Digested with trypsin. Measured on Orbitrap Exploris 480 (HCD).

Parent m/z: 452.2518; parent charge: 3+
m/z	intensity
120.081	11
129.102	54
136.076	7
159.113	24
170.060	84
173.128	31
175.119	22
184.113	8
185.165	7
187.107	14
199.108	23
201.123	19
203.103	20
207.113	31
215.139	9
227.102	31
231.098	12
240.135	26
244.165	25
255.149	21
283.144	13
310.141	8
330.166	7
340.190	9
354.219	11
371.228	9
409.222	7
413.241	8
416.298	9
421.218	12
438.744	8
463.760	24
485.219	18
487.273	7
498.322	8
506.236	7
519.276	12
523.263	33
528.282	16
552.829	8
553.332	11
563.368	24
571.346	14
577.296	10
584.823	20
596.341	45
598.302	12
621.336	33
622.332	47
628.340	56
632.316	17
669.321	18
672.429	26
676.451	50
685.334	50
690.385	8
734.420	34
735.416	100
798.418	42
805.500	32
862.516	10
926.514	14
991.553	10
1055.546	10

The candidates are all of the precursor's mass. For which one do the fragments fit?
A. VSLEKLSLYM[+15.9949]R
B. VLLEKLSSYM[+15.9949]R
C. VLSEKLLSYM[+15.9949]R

A = VSLEKLSLYM[+15.9949]R. Matched b and y ions by option: 12 for A, 3 for B and 9 for C.

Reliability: 99%
Annotated peaks: 136.076 imm. Y; 159.113 a2; 175.119 y1; 187.107 b2; 330.166 int(SLE); 371.228 int(LEK); 421.218 y3-CH4SO; 463.760 y7^2; 485.219 y3; 519.276 y8-H2O^2; 528.282 y8^2; 584.823 y9^2; 596.341 y10-CH4SO^2; 598.302 y4; 621.336 y5-CH4SO; 628.340 y10^2; 685.334 y5; 734.420 y6-CH4SO; 798.418 y6; 862.516 y7-CH4SO; 926.514 y7; 991.553 y8-CH4SO; 1055.546 y8